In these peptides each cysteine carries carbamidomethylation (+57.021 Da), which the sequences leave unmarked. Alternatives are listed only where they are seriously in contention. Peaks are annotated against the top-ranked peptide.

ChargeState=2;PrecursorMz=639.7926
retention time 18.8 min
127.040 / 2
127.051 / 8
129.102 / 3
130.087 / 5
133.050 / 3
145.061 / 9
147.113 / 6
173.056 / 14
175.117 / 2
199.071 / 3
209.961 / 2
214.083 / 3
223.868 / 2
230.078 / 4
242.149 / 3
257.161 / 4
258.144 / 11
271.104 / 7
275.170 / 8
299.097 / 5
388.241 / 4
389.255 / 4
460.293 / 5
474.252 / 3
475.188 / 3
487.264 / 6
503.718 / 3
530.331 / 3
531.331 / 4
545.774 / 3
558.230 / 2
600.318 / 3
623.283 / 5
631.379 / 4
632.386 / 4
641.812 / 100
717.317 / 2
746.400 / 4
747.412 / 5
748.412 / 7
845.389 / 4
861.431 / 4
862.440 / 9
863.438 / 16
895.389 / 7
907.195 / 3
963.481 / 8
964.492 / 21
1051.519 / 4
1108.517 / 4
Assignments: y1 = 147.113, y2 = 275.170, y5 = 530.331, y6 = 631.379, y7 = 746.400, y8 = 861.431, b2 = 173.056, b3 = 230.078, y1-18 = 129.102, y1-17 = 130.087, y2-18 = 257.161, y2-17 = 258.144, b4-18 = 299.097, a2 = 145.061
Likeliest peptide: GDGSTDDTAAIQK, 0.99
Mods: none
Share of listed intensity explained: 24%
Cleavages seen: 8 of 12
Protein: DNA, SC011 (AO090011000362, Q2U0N8)
Location: 594-606
Organism: Aspergillus oryzae

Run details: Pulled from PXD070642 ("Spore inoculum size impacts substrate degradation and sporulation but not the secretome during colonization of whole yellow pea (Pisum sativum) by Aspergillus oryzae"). Organisms in this study: Lathyrus oleraceus and Aspergillus oryzae RIB40. Sample conditions: material: aqueous extract of colonized pea; time: 7 days; medium: whole yellow pea (solid-state fermentation). Protein cleavage by trypsin. Instrument: Orbitrap Exploris 480.